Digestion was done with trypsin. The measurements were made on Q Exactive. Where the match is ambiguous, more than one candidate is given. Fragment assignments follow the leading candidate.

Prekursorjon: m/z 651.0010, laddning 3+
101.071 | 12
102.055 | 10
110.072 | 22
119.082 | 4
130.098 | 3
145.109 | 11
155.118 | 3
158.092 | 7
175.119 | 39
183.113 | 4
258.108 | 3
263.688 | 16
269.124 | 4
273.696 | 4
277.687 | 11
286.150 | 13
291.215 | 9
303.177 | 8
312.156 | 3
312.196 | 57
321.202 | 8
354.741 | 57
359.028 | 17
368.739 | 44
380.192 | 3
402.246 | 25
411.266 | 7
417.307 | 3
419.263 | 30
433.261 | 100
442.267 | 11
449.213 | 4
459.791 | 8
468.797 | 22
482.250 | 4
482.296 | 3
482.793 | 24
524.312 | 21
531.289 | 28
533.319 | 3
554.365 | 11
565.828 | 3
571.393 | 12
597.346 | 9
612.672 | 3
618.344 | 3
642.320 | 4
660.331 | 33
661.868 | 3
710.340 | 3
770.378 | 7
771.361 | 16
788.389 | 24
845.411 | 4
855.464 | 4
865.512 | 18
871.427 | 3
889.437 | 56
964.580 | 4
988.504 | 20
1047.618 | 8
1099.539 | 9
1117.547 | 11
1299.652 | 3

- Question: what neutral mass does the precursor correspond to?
  Taking the proton mass 1.00728 off the m/z and then multiplying by 3 gives 1949.981 Da.

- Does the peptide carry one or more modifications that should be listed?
  Yes, the peptide carries an iTRAQ 4-plex tag on the N-terminus, an iTRAQ 4-plex tag on K1 and phosphorylation on S3.

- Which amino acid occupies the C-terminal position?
  The residue is arginine (R).

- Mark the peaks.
  101.071 immonium Q | 102.055 immonium E | 110.072 immonium H | 145.109 whole tag | 158.092 y1-NH3 | 175.119 y1 | 258.108 int(QE) | 277.687 b2++ | 286.150 y2-NH3 | 303.177 y2 | 312.196 b3-H3PO4++ | 368.739 b4-H3PO4++ | 402.246 y3 | 417.307 b1 | 433.261 b5-H3PO4++ | 482.250 b5++ | 482.793 b6-H3PO4++ | 531.289 y4 | 533.319 b7-H3PO4++ | 554.365 b2 | 597.346 b8-H3PO4++ | 618.344 parent-H3PO4+++ | 642.320 y5-H2O | 660.331 y5 | 661.868 b9-H3PO4++ | 770.378 y6-H2O | 771.361 y6-NH3 | 788.389 y6 | 865.512 b5-H3PO4 | 871.427 y7-H2O | 889.437 y7 | 964.580 b6-H3PO4 | 988.504 y8 | 1099.539 y9-H2O | 1117.547 y9 | 1299.652 y11-H3PO4

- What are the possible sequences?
  [iTRAQ4plex]-K[iTRAQ4plex]HS[Phospho]LEVTQEEVQR (prob. 0.99)

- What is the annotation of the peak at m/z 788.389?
  m/z 788.389, ion y6, the last 6 residues (QEEVQR), charge 1+.

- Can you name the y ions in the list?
  y1, y2, y3, y4, y5, y6, y7, y8 and y9.

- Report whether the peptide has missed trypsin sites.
  Cleavage was missed after K1, for a total of 1.

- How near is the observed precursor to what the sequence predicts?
  Error -0.2 ppm vs. calculated m/z 651.0011.